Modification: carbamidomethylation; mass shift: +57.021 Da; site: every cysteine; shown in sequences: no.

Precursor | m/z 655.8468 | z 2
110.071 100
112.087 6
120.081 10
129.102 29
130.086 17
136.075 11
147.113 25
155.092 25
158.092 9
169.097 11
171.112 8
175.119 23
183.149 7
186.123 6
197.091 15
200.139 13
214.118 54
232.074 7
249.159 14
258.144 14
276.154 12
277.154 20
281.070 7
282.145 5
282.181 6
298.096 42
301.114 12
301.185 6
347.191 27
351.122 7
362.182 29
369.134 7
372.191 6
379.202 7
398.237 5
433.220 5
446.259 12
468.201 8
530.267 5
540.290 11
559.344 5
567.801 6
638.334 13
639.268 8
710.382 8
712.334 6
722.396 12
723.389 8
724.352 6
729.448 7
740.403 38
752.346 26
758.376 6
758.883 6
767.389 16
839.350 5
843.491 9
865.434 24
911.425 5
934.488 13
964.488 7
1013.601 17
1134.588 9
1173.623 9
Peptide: HCAVNGLLVAEK (confidence 0.99)
Modifications: only the fixed ones
Theoretical neutral mass: 1309.6813 Da
Mass error: -1.7 ppm
Share of listed intensity explained: 55%
Bonds covered: 11 of 11
Protein match: ER membrane protein complex subunit 8 (EMC8, O43402)
Fragment annotation:
110.071  immonium H
214.118  int. VN
298.096  b2
129.102  y1-H2O
347.191  y3
752.346  b7
147.113  y1
865.434  b8
1013.601  y10
130.086  y1-NH3
258.144  y2-H2O
276.154  y2
446.259  y4
1173.623  y11
843.491  y8
171.112  int. AV
639.268  b6
468.201  b4
232.074  int. CA
351.122  b3-H2O
729.448  y7
369.134  b3
186.123  int. VN-CO
724.352  a7
433.220  b8^2+
559.344  y5
398.237  int. NGLL

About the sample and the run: This one is from Homo sapiens. Chromosome-centric human proteome profiling (chromosomes 1, 8 and 20) of two hepatocellular carcinoma cell lines, MHCC97H and HCCLM3. Each cell line lysate was digested, fractionated into 24 reversed-phase fractions and analysed in two technical replicates. Conditions of this sample: run type: fraction series; strain: MHCC97H; material: cells; health: hepatocellular carcinoma; method: Q Exactive, data-dependent LC-MS/MS. Note that fragmentation was by HCD.